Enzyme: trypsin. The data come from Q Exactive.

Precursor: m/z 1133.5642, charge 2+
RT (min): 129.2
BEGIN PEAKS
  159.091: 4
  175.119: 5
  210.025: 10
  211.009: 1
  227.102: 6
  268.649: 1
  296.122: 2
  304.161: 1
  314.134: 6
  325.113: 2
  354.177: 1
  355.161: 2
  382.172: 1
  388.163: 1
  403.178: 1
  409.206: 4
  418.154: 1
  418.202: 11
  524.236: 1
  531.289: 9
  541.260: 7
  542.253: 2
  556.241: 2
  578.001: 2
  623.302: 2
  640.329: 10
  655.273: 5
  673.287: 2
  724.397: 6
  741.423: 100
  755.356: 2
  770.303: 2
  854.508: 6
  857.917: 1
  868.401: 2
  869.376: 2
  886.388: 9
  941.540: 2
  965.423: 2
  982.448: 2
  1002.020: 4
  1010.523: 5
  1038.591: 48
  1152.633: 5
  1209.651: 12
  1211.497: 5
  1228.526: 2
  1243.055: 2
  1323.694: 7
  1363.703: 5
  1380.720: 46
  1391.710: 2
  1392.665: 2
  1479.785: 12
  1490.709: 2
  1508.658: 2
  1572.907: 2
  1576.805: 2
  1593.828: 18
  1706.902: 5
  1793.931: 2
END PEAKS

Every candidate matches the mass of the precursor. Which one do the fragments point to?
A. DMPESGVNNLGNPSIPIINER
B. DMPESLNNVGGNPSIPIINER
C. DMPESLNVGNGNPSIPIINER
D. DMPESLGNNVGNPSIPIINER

Option C, DMPESLNVGNGNPSIPIINER. The counts of b and y ions that match are 14 for A, 17 for B, 20 for C and 16 for D.

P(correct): 99%
Ion assignments:
- y1, 175.119
- y2, 304.161
- y3, 418.202
- y4, 531.289
- y6, 741.423
- y7, 854.508
- y8, 941.540
- y9, 1038.591
- y10, 1152.633
- y11, 1209.651
- y12, 1323.694
- y13, 1380.720
- y14, 1479.785
- y15, 1593.828
- y16, 1706.902
- y17, 1793.931
- y19^2, 1010.523
- b6, 673.287
- b8, 886.388
- b12, 1228.526
- y6-17, 724.397
- y13-17, 1363.703
- y15-17, 1576.805
- y19-17^2, 1002.020
- b6-18, 655.273
- b7-17, 770.303
- b8-17, 869.376
- b12-17, 1211.497
- b15-17, 1508.658
- int(PE), 227.102
- int(PES-18), 296.122
- int(PES), 314.134
- int(PESLN), 541.260
- int(PESLNV), 640.329